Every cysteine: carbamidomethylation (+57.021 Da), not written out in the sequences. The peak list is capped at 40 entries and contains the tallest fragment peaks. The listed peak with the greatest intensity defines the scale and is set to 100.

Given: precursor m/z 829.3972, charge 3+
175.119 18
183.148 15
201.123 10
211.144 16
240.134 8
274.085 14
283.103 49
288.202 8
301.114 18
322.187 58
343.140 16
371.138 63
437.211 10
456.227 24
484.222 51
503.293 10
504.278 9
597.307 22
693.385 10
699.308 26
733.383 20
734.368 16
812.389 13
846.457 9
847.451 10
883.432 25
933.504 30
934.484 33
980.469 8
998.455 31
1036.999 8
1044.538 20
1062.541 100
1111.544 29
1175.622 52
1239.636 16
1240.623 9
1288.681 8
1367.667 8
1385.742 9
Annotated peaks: 175.119 is y1 +R, 322.187 is y2 +F, 437.211 is y3 +D, 699.308 is y5 +FD, 812.389 is y6 +I, 883.432 is y7 +A, 998.455 is y8 +D, 1111.544 is y9 +L, 1239.636 is y10 +K, 1036.999 is y17^2, 301.114 is b3 +EGN, 283.103 is b3-H2O
Candidate sequences:
1. EGNLNDLDTFQKLDAIFDDFR (near certain, 99%)
PTMs: none; Elemental formula: C110H164N28O38; Mass error: -2.6 ppm; Share of listed intensity explained: 33%; Cleavages seen: 11 of 20; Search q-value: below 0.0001; Taxon: Streptococcus mutans; Observed mass: 2485.170 Da; Order not fixed by the main ion series: E1-N3, N5-Q11, F17-D18

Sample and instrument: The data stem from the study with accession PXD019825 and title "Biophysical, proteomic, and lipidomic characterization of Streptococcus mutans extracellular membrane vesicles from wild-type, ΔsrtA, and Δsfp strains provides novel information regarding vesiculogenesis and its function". Organism(s): Streptococcus mutans serotype C. The sample: material: cytoplasmic membrane; medium: Terleckyj defined medium; genotype: srtA deletion. The peptides come from proteins digested with trypsin. The mass spectrometer used for acquisition was Q Exactive HF.